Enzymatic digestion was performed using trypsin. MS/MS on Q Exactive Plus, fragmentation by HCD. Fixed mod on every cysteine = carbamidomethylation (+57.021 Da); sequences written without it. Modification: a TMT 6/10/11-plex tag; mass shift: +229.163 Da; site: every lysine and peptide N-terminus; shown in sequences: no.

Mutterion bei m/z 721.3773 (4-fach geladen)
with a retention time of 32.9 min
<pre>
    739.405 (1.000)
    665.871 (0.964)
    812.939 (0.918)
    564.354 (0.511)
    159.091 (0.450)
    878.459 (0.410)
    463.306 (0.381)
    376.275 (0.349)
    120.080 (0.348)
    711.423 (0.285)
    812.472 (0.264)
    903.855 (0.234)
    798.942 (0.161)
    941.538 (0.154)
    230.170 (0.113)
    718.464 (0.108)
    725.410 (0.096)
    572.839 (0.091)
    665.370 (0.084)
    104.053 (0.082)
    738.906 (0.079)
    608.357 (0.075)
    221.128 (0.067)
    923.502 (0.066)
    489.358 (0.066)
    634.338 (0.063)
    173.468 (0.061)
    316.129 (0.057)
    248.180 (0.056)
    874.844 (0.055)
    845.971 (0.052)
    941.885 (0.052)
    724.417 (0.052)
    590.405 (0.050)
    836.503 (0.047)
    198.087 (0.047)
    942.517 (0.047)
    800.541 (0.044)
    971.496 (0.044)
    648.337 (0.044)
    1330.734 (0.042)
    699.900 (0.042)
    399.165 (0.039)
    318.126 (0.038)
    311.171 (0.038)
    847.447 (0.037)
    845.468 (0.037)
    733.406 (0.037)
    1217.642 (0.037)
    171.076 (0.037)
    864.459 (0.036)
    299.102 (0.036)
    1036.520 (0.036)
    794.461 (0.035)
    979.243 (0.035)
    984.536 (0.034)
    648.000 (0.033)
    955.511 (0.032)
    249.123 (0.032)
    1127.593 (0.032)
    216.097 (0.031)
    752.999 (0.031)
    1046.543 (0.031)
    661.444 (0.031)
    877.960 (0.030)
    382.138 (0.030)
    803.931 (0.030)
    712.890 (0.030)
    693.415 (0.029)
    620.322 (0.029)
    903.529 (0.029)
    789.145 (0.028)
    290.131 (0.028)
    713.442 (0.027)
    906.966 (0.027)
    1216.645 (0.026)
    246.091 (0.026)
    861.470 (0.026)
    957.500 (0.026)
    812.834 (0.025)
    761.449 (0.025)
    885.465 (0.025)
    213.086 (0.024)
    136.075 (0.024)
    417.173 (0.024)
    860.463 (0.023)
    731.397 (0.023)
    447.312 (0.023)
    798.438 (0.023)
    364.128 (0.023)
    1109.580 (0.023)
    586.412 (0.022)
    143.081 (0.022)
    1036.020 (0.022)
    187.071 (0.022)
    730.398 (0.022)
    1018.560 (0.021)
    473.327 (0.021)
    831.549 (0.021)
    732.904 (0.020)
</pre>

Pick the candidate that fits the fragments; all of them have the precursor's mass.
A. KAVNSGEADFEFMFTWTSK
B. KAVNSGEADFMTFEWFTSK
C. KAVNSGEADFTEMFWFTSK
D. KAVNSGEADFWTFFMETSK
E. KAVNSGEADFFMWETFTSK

E fits best. The matched b and y ions number 9 for A, 9 for B, 9 for C, 9 for D and 15 for E.

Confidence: almost certain, 99%
Assigned peaks:
739.41 b10++
665.87 b9++
812.94 b11++
564.35 y3
159.09 imm. W
878.46 b12++
463.31 y2
376.28 y1
120.08 imm. F
711.42 y4
812.47 y5
230.17 whole tag
572.84 b7++
104.05 imm. M
608.36 b8++
221.13 int(TF-CO)
923.50 y6-H2O
316.13 int(WE)
971.50 b13++
1330.73 b9
399.17 int(WET-H2O)
318.13 int(MW)
1036.52 b14++ iso1
794.46 y5-H2O
249.12 int(TF)
1127.59 y7
803.93 b11-H2O++
693.42 y4-H2O
290.13 int(MW-CO)
417.17 int(WET)
1109.58 y7-H2O
1036.02 b14++
187.07 int(GE)
730.40 b10-H2O++
Probably mixed in: ILQEM[Oxidation]GELGLLGATIK (3+), giving y2 489.36, y3 590.41, y4 661.44, b4 713.44, y5 718.46, y6 831.55, b7 1046.54, b9 1216.65